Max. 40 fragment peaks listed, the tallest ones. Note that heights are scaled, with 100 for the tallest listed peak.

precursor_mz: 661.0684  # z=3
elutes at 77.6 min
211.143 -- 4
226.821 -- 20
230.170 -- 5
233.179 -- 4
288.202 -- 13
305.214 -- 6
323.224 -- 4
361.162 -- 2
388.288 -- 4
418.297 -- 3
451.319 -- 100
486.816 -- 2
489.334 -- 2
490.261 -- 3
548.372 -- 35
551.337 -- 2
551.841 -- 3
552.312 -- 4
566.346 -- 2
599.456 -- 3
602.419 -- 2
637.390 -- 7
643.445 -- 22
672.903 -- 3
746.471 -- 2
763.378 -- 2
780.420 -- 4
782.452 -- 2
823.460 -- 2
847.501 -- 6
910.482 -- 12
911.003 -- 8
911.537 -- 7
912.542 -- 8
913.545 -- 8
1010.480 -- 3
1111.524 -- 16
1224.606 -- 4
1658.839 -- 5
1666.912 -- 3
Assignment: [TMTpro]-LALASALK[TMTpro]DSDLR
Confidence in the match: probable, 90%
Calculated monoisotopic mass: 1980.1865 Da
Mass error: -1.6 ppm
Peak labels: 288.202 y2, 305.214 intact tag, 418.297 b1, 489.334 b2, 490.261 y4, 602.419 b3, 746.471 b9²⁺, 782.452 y12²⁺, 847.501 b11²⁺

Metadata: Organism: Bdellovibrio bacteriovorus HD100. Sample details: strain: HD100 and K-12 MG1655; material: cell pellet; genotype: wild type; medium: Ca/HEPES buffer. Protease: trypsin. Acquisition instrument: Orbitrap Fusion Lumos.